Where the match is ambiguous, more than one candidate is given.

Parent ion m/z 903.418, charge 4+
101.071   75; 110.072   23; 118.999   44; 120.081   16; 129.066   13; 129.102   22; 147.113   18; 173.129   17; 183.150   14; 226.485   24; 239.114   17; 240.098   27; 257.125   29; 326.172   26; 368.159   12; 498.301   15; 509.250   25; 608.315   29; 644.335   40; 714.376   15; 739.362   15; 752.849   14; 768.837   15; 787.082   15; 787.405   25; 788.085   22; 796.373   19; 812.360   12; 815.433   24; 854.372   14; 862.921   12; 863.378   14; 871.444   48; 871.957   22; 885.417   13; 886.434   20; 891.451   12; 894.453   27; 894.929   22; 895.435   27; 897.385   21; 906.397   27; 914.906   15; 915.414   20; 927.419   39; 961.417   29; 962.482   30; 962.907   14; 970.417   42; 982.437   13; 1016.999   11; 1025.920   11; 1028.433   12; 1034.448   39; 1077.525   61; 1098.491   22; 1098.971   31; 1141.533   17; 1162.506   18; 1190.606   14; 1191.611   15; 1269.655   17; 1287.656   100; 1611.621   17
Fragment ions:
- 147.113: y1+
- 498.301: y4+
- 714.376: y6+
- 815.433: y7+
- 962.482: y8+
- 1077.525: y9+
- 1190.606: y10+
- 1287.656: y11+
- 644.335: y11++
- 895.435: y23+++
- 509.250: b5+
- 608.315: b6+
- 739.362: b7+
- 796.373: b8+
- 927.419: b9+
- 768.837: b14++
- 812.360: b15++
- 906.397: b17++
- 970.417: b18++
- 1034.448: b19++
- 1098.491: b20++
- 1162.506: b21++
- 129.102: y1-H2O+
- 1269.655: y11-H2O+
- 891.451: y15-H2O++
- 854.372: b16-NH3++
- 897.385: b17-H2O++
- 961.417: b18-H2O++
- 1025.920: b19-NH3++
- 173.129: a2+
- 239.114: internal-HT
- 257.125: internal-QQ
- 326.172: internal-PLD
- 368.159: internal-EHT
- 101.071: imm Q
- 110.072: imm H
- 120.081: imm F
- 1191.611: y10+ isotope
Putative peptide: SLGNHVMGMIEDDHSTSQQQQPLDFTSEHTLK (very high, 99%)
Modifications: none
Formula: C151H236N44O55S2
From protein: Protein SLA2 (SLA2, P33338)
Protein positions: 899-930
Species: Saccharomyces cerevisiae
Precursor neutral mass: 3609.643 Da

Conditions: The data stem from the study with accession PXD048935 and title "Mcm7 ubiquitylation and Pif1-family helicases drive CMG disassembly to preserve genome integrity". Source species: Saccharomyces cerevisiae. Digestion enzyme: trypsin. Analysis was carried out on Orbitrap Exploris 480.